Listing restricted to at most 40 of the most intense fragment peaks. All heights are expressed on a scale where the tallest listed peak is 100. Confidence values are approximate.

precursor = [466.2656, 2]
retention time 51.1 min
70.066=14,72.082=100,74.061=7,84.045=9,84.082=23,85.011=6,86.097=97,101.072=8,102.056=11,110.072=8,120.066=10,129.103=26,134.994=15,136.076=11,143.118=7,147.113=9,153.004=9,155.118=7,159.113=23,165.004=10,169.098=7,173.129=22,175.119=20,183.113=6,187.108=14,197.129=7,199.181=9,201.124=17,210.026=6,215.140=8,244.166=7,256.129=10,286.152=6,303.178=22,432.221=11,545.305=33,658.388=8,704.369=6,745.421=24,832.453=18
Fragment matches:
175.119 y1 +R
303.178 y2 +Q
432.221 y3 +E
545.305 y4 +L
658.388 y5 +I
745.421 y6 +S
832.453 y7 +S
187.108 b2 +VS
286.152 y2-NH3
169.098 b2-H2O
256.129 b3-H2O
159.113 a2
173.129 internal SI-CO
183.113 internal SI-H2O
201.124 internal SI
72.082 imm(V)
84.045 imm(E-H2O)
86.097 imm(L/I)
101.072 imm(Q)
102.056 imm(E)
Peptide call: VSSILEQR
Estimated probability: 0.99
Mods: none | Chemical formula: C39H70N12O14 | Precursor error: +3.4 ppm | Bond coverage: 7 of 7

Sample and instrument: Protease for the digest: trypsin. Fragmentation by HCD; spectra measured on Q Exactive.